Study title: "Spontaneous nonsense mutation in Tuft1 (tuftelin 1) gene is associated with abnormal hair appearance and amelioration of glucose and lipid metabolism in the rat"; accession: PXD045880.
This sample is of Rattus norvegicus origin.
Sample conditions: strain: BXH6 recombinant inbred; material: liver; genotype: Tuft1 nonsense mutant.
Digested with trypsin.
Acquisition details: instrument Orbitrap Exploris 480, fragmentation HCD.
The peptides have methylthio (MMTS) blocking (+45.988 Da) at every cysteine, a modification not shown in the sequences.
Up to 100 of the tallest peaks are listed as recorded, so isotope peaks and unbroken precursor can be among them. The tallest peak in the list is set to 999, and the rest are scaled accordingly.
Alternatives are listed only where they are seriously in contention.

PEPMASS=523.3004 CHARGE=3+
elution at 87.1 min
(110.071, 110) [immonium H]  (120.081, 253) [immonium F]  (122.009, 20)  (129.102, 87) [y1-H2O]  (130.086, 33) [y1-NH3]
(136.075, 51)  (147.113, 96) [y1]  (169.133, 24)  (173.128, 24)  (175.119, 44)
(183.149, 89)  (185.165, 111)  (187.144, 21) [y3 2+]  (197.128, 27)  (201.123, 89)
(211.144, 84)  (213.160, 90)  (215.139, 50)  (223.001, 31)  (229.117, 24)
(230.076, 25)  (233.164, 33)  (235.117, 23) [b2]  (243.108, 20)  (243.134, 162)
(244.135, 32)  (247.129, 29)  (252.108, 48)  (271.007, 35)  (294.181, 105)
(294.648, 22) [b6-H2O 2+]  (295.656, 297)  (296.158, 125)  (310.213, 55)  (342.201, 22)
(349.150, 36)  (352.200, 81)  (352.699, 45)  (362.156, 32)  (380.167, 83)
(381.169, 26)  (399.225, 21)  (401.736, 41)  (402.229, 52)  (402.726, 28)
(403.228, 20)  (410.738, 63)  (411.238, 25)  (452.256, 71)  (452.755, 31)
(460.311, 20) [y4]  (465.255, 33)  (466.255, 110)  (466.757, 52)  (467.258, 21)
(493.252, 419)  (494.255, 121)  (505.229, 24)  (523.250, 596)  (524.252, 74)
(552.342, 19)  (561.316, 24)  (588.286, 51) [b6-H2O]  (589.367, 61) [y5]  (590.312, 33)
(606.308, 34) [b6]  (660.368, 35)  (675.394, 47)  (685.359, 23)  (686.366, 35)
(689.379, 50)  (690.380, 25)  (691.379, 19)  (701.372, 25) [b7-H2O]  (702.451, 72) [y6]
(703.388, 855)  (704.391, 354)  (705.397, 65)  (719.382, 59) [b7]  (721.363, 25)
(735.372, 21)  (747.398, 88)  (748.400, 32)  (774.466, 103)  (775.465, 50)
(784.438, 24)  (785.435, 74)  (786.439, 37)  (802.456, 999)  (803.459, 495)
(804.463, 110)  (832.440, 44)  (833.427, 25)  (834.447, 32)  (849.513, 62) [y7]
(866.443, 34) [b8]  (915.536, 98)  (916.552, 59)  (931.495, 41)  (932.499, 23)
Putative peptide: HPVQGSLFIESLIK
Est. probability: 90%
Other candidates: -
PTMs: none | Theoretical neutral mass: 1566.8770 Da | Error: +1.5 ppm | Backbone bonds with an ion: 8 of 13 | Species: Rattus norvegicus | Precursor neutral mass: 1566.879 Da